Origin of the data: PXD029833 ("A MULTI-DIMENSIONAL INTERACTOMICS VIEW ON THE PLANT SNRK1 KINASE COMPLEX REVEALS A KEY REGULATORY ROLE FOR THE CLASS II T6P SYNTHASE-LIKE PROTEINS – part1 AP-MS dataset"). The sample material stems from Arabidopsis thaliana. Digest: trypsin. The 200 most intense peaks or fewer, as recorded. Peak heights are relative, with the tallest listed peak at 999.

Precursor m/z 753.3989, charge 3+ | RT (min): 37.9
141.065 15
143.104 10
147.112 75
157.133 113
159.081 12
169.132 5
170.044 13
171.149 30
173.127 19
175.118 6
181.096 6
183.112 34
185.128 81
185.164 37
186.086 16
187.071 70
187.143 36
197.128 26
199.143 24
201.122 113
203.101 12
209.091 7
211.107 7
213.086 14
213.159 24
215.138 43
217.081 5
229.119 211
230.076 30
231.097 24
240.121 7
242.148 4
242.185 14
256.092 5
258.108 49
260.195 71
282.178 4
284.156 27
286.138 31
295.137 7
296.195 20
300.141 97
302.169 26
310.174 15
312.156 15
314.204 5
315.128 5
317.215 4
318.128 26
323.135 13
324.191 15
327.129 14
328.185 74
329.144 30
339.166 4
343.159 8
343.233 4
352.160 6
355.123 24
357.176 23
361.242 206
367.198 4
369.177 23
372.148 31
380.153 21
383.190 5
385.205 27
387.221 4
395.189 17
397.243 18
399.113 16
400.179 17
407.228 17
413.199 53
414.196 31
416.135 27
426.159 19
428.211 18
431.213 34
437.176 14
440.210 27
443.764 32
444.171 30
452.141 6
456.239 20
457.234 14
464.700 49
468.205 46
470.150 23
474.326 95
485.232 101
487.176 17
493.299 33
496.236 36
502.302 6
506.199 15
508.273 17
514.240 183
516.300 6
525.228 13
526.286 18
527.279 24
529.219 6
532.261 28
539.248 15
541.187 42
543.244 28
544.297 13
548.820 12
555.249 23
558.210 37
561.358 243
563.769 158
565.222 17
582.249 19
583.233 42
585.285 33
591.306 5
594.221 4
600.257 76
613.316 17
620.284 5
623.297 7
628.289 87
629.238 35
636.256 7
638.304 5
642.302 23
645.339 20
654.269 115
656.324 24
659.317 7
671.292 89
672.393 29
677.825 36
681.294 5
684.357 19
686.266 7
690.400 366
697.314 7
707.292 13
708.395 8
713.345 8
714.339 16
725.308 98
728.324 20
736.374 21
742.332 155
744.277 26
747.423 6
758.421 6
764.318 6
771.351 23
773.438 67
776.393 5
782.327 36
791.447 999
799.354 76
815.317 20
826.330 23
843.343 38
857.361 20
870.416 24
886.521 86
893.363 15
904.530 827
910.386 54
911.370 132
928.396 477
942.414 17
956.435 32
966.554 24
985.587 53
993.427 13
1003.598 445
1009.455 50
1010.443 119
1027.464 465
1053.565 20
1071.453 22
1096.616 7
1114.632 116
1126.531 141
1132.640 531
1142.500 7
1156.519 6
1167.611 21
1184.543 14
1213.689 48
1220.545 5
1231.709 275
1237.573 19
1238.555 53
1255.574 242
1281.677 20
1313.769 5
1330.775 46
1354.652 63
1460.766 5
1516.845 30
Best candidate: ALDNADAAGEVVEVLTESLTLK 0.99
Modified residues: none; Elemental formula: C97H164N24O37; Monoisotopic mass: 2257.1689 Da; Cleavages seen: 19 of 21; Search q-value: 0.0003; Order taken from the database: A1-L2, D3-N4
What each peak is:
ion	m/z
y1	147.112
a2	157.133
int. VV-CO	171.149
int. SL-CO	173.127
int. SL-H2O	183.112
b2	185.128
int. VL-CO	185.164
int. NA	186.086
int. AD	187.071
int. LT-CO	187.143
int. LT-H2O	197.128
int. VV	199.143
int. SL	201.122
int. TE-CO	203.101
int. TE-H2O	213.086
int. VL	213.159
int. LT	215.138
int. ES	217.081
int. LD	229.119
int. DN	230.076
int. TE	231.097
y2-H2O	242.185
int. ADA	258.108
y2	260.195
int. GEV	286.138
int. VLT-H2O	296.195
int. SLT	302.169
int. EVV-H2O	310.174
int. VLT	314.204
int. DAAG	315.128
int. TES	318.128
int. EVV	328.185
int. ADAA	329.144
int. LDN	343.159
y3-H2O	343.233
int. AGEV	357.176
y3	361.242
int. NADA	372.148
int. GEVV	385.205
y7-H2O²⁺	387.221
b4	414.196
int. LTES	431.213
y8-H2O²⁺	443.764
b5-NH3	468.205
y4	474.326
b5	485.232
y9-H2O²⁺	493.299
y9²⁺	502.302
y5	561.358
b6-H2O	582.249
b6-NH3	583.233
b6	600.257
b7-NH3	654.269
b7	671.292
y6-H2O	672.393
y6	690.400
a8	714.339
b8-NH3	725.308
b8	742.332
y7-H2O	773.438
b9-NH3	782.327
y7	791.447
b9	799.354
y8-H2O	886.521
y8	904.530
b10-H2O	910.386
b10-NH3	911.370
b10	928.396
y9-H2O	985.587
y9	1003.598
b11-H2O	1009.455
b11-NH3	1010.443
b11	1027.464
y10-H2O	1114.632
b12	1126.531
y10	1132.640
y11-H2O	1213.689
y11	1231.709
b13-H2O	1237.573
b13-NH3	1238.555
b13	1255.574
y12	1330.775
b14	1354.652
y14	1516.845